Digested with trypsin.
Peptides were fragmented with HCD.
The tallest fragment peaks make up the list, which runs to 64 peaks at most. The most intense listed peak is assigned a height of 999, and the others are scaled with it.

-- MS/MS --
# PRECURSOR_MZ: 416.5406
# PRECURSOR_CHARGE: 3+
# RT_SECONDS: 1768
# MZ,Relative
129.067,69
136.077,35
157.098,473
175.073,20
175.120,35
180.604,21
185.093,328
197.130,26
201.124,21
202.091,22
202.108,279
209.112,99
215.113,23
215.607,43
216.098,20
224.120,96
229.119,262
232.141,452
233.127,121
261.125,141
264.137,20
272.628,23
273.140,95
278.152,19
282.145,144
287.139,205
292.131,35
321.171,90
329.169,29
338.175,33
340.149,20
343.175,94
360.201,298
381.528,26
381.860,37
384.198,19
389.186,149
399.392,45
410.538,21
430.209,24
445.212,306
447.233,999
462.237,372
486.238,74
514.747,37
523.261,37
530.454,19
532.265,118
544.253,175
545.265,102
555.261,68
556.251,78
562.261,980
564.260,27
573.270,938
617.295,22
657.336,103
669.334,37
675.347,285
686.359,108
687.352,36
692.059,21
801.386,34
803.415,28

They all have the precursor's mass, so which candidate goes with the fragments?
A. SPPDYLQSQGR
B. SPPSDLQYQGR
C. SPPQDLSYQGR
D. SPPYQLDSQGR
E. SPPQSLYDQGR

Select D (SPPYQLDSQGR). How many b and y ions match? 10 for A, 8 for B, 8 for C, 16 for D and 7 for E.

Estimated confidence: almost certain, 99%
Identified fragments: 136.077: immonium Y, 157.098: a2, 175.120: y1, 180.604: y3²⁺, 185.093: b2, 201.124: LD-CO internal, 215.113: y2-NH3, 215.607: y4-NH3²⁺, 216.098: SQ internal, 224.120: y4²⁺, 229.119: LD internal, 232.141: y2, 261.125: PY internal, 264.137: b3-H2O, 272.628: y5-H2O²⁺, 282.145: b3, 292.131: YQ internal, 329.169: y6-H2O²⁺, 338.175: y6²⁺, 343.175: y3-NH3, 360.201: y3, 389.186: PYQ internal, 410.538: precursor-H2O³⁺, 430.209: y4-NH3, 445.212: b4, 447.233: y4, 486.238: PPYQ internal, 523.261: y9-H2O²⁺, 532.265: y9²⁺, 544.253: y5-H2O, 555.261: b5-H2O, 562.261: y5, 573.270: b5, 617.295: PYQLD internal, 657.336: y6-H2O, 669.334: b6-NH3, 675.347: y6, 686.359: b6, 801.386: b7